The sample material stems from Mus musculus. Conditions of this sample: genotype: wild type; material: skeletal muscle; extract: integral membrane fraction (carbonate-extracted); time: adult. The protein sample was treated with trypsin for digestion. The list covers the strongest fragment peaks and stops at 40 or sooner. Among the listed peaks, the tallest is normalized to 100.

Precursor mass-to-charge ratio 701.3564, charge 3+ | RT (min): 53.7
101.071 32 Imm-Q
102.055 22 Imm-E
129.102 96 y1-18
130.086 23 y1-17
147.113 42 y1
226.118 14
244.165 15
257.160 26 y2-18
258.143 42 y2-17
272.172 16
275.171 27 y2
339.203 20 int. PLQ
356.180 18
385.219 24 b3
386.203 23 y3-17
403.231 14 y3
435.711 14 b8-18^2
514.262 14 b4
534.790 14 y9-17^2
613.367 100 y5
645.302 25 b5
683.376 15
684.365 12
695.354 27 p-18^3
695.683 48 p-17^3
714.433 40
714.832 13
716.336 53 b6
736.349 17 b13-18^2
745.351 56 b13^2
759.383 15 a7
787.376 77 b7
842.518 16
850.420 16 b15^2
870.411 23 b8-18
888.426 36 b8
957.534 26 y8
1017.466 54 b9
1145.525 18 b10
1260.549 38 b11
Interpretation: IRDQ[Deamidated]MAATEQDKTPLQQK
P(correct): 0.95
Close rivals: none
Modifications: deamidation on Q4; Theoretical neutral mass: 2101.0474 Da; Precursor error: +0.0 ppm; Share of listed intensity explained: 87%; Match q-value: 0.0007; Protein match: Sarcoplasmic/endoplasmic reticulum calcium ATPase 1 (Atp2a1, Q8R429); Position in protein: 235-252; Neutral mass: 2101.047 Da